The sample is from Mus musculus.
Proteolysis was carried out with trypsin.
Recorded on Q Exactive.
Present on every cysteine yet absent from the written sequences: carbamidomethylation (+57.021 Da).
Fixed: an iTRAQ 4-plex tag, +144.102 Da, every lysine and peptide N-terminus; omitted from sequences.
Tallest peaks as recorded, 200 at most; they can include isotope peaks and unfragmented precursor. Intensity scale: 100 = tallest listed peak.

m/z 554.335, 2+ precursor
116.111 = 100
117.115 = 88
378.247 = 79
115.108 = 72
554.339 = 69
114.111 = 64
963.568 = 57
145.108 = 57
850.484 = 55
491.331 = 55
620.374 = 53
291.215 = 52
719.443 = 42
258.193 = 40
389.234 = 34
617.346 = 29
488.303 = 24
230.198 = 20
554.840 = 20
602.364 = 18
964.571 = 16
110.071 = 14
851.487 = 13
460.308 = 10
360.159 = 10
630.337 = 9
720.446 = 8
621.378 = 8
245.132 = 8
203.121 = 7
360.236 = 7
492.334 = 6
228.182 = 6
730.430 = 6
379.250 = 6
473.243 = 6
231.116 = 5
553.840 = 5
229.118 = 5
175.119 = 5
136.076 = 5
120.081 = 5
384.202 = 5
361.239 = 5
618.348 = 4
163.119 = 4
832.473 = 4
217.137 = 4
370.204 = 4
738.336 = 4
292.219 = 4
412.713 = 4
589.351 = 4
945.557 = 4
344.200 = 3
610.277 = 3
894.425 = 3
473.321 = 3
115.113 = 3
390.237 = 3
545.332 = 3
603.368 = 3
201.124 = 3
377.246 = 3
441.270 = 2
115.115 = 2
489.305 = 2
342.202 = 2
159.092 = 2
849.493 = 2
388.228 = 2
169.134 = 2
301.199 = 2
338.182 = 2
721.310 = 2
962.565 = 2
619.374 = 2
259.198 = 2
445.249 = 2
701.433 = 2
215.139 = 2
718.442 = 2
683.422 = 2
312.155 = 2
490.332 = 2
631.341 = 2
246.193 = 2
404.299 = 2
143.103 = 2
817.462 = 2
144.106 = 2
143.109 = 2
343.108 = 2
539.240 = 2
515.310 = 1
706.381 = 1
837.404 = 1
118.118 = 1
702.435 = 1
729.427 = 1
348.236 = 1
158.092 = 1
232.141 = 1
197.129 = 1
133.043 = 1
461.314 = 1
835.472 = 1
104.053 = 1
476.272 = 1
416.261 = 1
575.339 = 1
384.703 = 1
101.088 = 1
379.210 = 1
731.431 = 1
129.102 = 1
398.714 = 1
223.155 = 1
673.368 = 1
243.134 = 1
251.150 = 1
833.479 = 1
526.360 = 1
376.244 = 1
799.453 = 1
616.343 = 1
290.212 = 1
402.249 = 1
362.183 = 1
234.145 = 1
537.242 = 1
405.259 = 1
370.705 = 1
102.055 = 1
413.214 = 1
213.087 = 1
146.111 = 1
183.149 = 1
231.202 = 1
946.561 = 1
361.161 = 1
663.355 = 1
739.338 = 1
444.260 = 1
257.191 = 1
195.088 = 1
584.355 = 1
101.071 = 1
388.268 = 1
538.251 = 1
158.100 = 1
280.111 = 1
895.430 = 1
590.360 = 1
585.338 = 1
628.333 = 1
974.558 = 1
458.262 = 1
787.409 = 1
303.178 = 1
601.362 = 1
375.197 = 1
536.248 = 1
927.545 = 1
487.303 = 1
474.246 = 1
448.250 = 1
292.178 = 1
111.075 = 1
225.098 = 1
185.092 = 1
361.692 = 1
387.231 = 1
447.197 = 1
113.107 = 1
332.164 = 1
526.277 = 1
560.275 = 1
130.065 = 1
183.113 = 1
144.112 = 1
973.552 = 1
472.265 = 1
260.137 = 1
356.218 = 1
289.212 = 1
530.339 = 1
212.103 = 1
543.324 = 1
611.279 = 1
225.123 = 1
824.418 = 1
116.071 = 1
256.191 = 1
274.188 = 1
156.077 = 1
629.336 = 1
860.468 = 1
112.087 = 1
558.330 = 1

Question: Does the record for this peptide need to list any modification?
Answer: None to report.

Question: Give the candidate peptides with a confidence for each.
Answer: LMVELSK [99%]

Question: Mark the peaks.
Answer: 102.055 = imm E | 104.053 = imm M | 114.111 = tag reporter | 115.108 = tag reporter | 115.113 = tag reporter | 115.115 = tag reporter | 116.111 = tag reporter | 117.115 = tag reporter | 118.118 = tag reporter iso1 | 145.108 = whole tag | 146.111 = whole tag iso1 | 183.113 = LS-H2O internal | 201.124 = LS internal | 203.121 = MV-CO internal | 215.139 = EL-CO internal | 225.123 = EL-H2O internal | 229.118 = VE internal | 230.198 = a1 | 231.116 = MV internal | 231.202 = a1 iso1 | 243.134 = EL internal | 258.193 = b1 | 259.198 = b1 iso1 | 274.188 = y1-NH3 | 291.215 = y1 | 292.219 = y1 iso1 | 342.202 = VEL internal | 360.159 = MVE internal | 360.236 = y2-H2O | 361.161 = MVE internal iso1 | 378.247 = y2 | 379.250 = y2 iso1 | 389.234 = b2 | 390.237 = b2 iso1 | 460.308 = a3 | 461.314 = a3 iso1 | 473.243 = MVEL internal | 473.321 = y3-H2O | 474.246 = MVEL internal iso1 | 488.303 = b3 | 489.305 = b3 iso1 | 491.331 = y3 | 492.334 = y3 iso1 | 545.332 = prec-H2O++ | 554.339 = prec++ | 554.840 = prec++ iso1 | 589.351 = a4 | 590.360 = a4 iso1 | 602.364 = y4-H2O | 603.368 = y4-H2O iso1 | 617.346 = b4 | 618.348 = b4 iso1 | 620.374 = y4 | 621.378 = y4 iso1 | 701.433 = y5-H2O | 702.435 = a5 | 719.443 = y5 | 720.446 = y5 iso1 | 730.430 = b5 | 731.431 = b5 iso1 | 799.453 = b6-H2O | 817.462 = b6 | 832.473 = y6-H2O | 833.479 = y6-H2O iso1 | 850.484 = y6 | 851.487 = y6 iso1

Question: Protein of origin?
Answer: T-complex protein 1 subunit epsilon (Cct5, P80316), residues 90 to 96.

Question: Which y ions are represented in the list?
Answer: y1, y2, y3, y4, y5 and y6.